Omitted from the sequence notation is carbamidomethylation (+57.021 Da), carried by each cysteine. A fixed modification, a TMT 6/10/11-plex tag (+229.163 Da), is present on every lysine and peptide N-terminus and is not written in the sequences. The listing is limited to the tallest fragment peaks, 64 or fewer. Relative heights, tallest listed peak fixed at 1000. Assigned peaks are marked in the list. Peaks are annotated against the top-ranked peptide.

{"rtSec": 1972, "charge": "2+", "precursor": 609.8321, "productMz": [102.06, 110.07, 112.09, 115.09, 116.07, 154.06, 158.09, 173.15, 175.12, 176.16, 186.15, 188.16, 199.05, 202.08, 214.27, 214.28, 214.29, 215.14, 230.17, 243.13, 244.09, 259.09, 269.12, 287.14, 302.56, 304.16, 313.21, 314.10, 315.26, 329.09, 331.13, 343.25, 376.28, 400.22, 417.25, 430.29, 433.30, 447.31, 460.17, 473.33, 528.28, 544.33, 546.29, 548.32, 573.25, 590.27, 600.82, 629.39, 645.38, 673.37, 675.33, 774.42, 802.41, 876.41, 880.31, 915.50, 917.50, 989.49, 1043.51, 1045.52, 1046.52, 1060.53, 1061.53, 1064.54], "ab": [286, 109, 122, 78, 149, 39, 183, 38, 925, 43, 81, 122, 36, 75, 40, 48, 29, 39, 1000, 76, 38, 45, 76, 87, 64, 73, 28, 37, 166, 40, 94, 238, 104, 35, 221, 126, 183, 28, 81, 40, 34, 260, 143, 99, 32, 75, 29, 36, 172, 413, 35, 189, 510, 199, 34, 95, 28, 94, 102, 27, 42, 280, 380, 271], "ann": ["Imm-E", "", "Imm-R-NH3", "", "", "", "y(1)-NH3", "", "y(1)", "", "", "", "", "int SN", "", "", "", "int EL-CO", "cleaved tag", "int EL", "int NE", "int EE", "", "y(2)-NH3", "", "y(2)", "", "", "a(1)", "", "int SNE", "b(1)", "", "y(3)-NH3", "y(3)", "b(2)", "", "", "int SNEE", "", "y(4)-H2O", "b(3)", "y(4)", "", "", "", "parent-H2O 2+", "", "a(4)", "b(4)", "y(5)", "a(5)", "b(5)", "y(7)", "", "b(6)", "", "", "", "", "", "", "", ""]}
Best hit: LSNEELER 99%
Molecular formula: C48[13C]4H88N13[15N]O19 | Theoretical neutral mass: 1217.6455 Da | Precursor mass error: +3.4 ppm | Share of listed intensity explained: 67% | Backbone bonds with an ion: 7 of 7 | Organism: Mus musculus | Residues the ladder does not order: none

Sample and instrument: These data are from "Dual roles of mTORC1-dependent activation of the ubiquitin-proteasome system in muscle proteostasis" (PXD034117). Origin (species): Mus musculus. Conditions of this sample: material: skeletal muscle. Cleavage enzyme: trypsin. Note that the instrument was Q Exactive HF.